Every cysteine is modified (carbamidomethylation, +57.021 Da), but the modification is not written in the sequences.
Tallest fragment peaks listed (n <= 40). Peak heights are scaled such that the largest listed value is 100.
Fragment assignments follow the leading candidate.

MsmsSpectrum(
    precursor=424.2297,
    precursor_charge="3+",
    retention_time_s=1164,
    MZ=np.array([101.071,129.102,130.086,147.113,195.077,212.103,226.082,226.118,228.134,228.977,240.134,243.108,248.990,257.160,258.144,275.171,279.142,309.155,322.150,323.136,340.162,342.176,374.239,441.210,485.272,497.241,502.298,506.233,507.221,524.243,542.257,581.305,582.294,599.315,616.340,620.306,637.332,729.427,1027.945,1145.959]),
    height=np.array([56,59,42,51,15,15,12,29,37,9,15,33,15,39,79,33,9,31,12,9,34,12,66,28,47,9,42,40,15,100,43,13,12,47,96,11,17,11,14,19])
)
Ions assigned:
imm(Q) 101.07
y1-H2O 129.10
y1-NH3 130.09
y1 147.11
b2-NH3 195.08
b2 212.10
int PQ 226.12
int LN 228.13
int NQ 243.11
y2-H2O 257.16
y2-NH3 258.14
y2 275.17
b3-H2O 322.15
b3-NH3 323.14
b3 340.16
int NQV 342.18
y3 374.24
b4 441.21
y4-NH3 485.27
y4 502.30
b5-H2O 524.24
b5 542.26
y5-NH3 599.32
y5 616.34
b6-H2O 637.33
y6 729.43
Proposed peptides: {"NPQTTLNQVQK": 0.95}
Mods: none | Mass error: -0.3 ppm | Share of listed intensity explained: 83% | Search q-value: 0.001 | Residues whose order the peaks leave open: N1-P2

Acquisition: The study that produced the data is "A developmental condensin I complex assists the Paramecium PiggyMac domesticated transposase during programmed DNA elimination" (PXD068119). Biological source: Paramecium tetraurelia. Enzymatic digestion was performed using trypsin. The experiment used timsTOF Pro 2 as its mass spectrometer.